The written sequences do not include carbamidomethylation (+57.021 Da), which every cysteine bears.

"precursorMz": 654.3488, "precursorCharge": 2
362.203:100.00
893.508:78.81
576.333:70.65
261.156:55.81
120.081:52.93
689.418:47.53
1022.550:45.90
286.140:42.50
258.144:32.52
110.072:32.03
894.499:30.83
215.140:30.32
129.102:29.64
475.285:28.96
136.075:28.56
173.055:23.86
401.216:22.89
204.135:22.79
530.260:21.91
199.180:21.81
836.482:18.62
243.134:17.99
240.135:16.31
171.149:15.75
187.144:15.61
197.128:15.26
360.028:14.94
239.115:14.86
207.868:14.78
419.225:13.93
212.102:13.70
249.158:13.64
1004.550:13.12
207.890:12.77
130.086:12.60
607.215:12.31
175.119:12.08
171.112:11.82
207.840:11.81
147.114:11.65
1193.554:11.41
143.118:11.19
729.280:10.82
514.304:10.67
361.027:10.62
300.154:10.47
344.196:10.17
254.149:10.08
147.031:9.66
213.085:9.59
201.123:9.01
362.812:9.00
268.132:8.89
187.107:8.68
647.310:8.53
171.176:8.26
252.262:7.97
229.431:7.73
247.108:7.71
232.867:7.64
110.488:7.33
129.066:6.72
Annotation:
y_1 +K	147.114
y_2 +G	204.135
y_3 +G	261.156
y_4 +T	362.203
y_5 +I	475.285
y_6 +T	576.333
y_7 +I	689.418
y_8 +F	836.482
y_9 +G	893.508
y_10 +E	1022.550
b_2 +DG	173.055
b_3 +L	286.140
y_1-18	129.102
y_1-17	130.086
y_2-17	187.107
y_4-18	344.196
y_10-18	1004.550
b_3-18	268.132
a_3	258.144
int. GL-28	143.118
int. GL	171.112
int. IT-28	187.144
int. IT-18	197.128
int. IT	215.140
int. LE	243.134
int. GLE	300.154
imm. F	120.081
Best match: DGLEGFITITGGK
Posterior probability: 0.99
Lower-ranked matches: -
Chemical formula: C58H94N14O20 | Calculated mass: 1306.6769 Da | Precursor error: +4.7 ppm | Bonds covered: 11 of 12 | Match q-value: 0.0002 | Stretches of unproven order: D1-G2

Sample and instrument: For digestion, trypsin was used. Instrument and fragmentation method: Q Exactive, HCD.